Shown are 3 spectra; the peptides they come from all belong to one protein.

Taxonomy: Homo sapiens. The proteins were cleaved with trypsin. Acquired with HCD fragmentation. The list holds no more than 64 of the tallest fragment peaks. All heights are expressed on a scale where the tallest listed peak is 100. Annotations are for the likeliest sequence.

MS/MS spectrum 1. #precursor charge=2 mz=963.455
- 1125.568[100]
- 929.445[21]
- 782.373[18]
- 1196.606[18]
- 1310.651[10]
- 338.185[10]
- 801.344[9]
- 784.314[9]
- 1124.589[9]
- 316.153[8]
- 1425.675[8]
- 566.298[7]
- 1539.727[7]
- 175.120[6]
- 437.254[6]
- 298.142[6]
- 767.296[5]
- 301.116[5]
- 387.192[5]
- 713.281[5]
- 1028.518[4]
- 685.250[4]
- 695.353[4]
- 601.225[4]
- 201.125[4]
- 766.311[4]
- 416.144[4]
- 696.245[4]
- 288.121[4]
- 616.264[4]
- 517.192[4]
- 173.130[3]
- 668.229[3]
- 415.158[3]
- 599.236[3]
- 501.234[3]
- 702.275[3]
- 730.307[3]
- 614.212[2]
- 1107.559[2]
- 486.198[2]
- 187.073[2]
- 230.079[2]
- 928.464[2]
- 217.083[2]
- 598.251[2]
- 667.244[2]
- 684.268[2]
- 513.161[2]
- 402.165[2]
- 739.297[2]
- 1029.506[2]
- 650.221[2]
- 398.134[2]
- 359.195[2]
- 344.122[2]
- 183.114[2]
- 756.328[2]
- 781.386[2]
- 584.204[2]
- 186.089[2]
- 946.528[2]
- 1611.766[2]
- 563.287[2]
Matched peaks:
175.120 → y1
338.185 → y2
437.254 → y3
566.298 → y4
782.373 → y6
929.445 → y7
1028.518 → y8
1125.568 → y9
563.287 → y9^2
1196.606 → y10
1310.651 → y11
1425.675 → y12
1539.727 → y13
201.125 → b2
316.153 → b3
387.192 → b4
501.234 → b5
616.264 → b6
730.307 → b7
801.344 → b8
1107.559 → y9-H2O
183.114 → b2-H2O
298.142 → b3-H2O
598.251 → b6-H2O
599.236 → b6-NH3
713.281 → b7-NH3
784.314 → b8-NH3
173.130 → a2
359.195 → a4
186.089 → internal-AN
187.073 → internal-DA
217.083 → internal-TD
230.079 → internal-ND
288.121 → internal-TDA
301.116 → internal-DAN
344.122 → internal-NDN
402.165 → internal-TDAN
415.158 → internal-ANDN
416.144 → internal-DAND
Potential peptides:
#1 VTDANDNAPVFSQ(deam)EVYR (confidence 99%)

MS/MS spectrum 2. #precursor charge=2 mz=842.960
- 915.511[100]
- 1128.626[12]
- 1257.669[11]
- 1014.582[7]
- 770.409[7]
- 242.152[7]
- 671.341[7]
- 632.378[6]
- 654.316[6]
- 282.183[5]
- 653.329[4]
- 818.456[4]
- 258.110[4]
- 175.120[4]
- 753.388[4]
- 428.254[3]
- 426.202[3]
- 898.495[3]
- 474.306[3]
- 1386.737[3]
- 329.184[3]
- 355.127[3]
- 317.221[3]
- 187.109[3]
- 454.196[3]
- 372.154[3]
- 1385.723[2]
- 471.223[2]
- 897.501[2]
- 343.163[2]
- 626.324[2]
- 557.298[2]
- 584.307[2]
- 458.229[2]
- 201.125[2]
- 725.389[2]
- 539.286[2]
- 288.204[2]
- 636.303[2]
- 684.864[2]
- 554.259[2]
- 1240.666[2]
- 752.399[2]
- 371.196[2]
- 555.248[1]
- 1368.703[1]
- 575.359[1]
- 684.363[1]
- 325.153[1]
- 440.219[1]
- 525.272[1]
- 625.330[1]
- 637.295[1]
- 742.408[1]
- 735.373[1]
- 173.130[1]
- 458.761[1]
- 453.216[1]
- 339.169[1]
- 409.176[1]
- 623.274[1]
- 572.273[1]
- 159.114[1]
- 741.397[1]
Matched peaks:
175.120 → y1
288.204 → y2
474.306 → y4
575.359 → y5
632.378 → y6
818.456 → y7
915.511 → y8
1014.582 → y9
1128.626 → y10
1257.669 → y11
1385.723 → y12
187.109 → b2
428.254 → b4
557.298 → b5
671.341 → b6
770.409 → b7
897.501 → y8-H2O
1368.703 → y12-NH3
684.363 → y12-H2O^2
741.397 → y13-NH3^2
282.183 → b3-H2O
539.286 → b5-H2O
653.329 → b6-H2O
654.316 → b6-NH3
752.399 → b7-H2O
753.388 → b7-NH3
159.114 → a2
173.130 → internal-SL-CO
201.125 → internal-SL
242.152 → internal-LQ
258.110 → internal-QE
325.153 → internal-ENV-H2O
329.184 → internal-SLQ
343.163 → internal-ENV
371.196 → internal-LQE
372.154 → internal-QEN
440.219 → internal-ENVP
458.229 → internal-SLQE
471.223 → internal-QENV
684.864 → y12-H2O^2 iso1
1386.737 → y12 iso1
Potential peptides:
#1 VSLQENVPWGTSVLR (confidence 99%)

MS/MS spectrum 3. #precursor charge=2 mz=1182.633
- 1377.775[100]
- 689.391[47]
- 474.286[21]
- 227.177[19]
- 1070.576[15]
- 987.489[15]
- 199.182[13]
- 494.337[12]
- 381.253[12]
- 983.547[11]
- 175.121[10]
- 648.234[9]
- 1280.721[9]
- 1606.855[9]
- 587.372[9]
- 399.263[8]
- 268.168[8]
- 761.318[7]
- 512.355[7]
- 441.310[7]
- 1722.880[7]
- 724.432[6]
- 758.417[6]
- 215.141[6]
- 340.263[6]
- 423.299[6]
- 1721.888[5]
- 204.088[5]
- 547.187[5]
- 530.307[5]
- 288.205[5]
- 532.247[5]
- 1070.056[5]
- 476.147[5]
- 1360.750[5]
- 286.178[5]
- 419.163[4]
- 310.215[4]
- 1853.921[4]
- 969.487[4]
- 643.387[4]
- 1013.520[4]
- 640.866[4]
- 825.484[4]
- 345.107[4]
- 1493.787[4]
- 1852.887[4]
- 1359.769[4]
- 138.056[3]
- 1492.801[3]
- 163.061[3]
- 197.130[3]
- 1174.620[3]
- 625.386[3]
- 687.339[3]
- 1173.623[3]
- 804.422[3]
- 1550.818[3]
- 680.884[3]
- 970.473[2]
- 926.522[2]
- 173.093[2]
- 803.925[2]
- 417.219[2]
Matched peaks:
175.121 → y1
288.205 → y2
474.286 → y3
587.372 → y4
724.432 → y5
825.484 → y6
926.522 → y7
983.547 → y8
1070.576 → y9
1280.721 → y11
640.866 → y11^2
1377.775 → y12
689.391 → y12^2
1492.801 → y13
1606.855 → y15
803.925 → y15^2
1721.888 → y16
227.177 → b2
340.263 → b3
441.310 → b4
643.387 → b6
758.417 → b7
987.489 → b10
1359.769 → y12-H2O
1360.750 → y12-NH3
680.884 → y12-NH3^2
423.299 → b4-H2O
494.337 → b5-H2O
625.386 → b6-H2O
969.487 → b10-H2O
199.182 → a2
1173.623 → parent-H2O^2
173.093 → internal-TA
197.130 → internal-LT-H2O
215.141 → internal-LT
268.168 → internal-LTA-H2O
286.178 → internal-LTA
345.107 → internal-DGGD
399.263 → internal-ILTA
417.219 → internal-LTAM
419.163 → internal-TAMD
804.422 → y15^2 iso1
1722.880 → y16 iso1
Potential peptides:
#1 LILTAMDGGDPPLSGTTHIWIR (confidence 99%)

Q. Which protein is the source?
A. Protocadherin gamma-B1 (PCDHGB1, Q9Y5G3).

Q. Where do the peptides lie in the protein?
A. LILTAMDGGDPPLSGTTHIWIR (207-228), VTDANDNAPVFSQEVYR (229-245), VSLQENVPWGTSVLR (246-260).

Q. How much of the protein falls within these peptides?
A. The protein has 927 residues and they cover 54 of them (6%).